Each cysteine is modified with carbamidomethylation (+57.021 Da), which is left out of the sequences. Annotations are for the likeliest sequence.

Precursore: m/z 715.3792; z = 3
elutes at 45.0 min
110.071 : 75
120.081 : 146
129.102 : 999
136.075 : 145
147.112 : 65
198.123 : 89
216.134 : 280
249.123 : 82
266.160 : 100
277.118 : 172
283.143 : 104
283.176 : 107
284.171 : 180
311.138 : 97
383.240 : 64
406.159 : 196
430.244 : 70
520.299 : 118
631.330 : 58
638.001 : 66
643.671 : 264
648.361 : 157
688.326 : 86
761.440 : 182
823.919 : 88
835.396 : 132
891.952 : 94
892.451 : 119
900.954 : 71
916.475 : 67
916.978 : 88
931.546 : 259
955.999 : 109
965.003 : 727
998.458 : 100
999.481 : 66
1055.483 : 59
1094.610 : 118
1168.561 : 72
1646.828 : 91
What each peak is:
110.07 → immonium H
120.08 → immonium F
129.10 → y1-H2O+
136.08 → immonium Y
147.11 → y1+
198.12 → b2-H2O+
216.13 → b2+
249.12 → internal-FE-CO
266.16 → y2-H2O+
277.12 → internal-FE
283.14 → internal-FY-CO
283.18 → internal-KPG
284.17 → y2+
311.14 → internal-FY
383.24 → y3+
406.16 → internal-FEE
430.24 → internal-PGKF
520.30 → y4+
631.33 → y5-NH3+
643.67 → y16+++
648.36 → y5+
688.33 → internal-PGKFEE
761.44 → y6+
823.92 → y13++
916.48 → y15++
916.98 → y15++ isotope
931.55 → y8+
956.00 → y16-H2O++
965.00 → y16++
1094.61 → y9+
1646.83 → y13+
Top hit: SKPGKFEEFYGLLQHVHK - 99%
PTMs: none; Molecular formula: C101H150N26O26; Error: -2.7 ppm; Share of listed intensity explained: 87%; Bonds covered: 11 of 17; Organism: Homo sapiens

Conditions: The sample under study is from Homo sapiens. The protease used was trypsin. The technique used to fragment the peptides was HCD.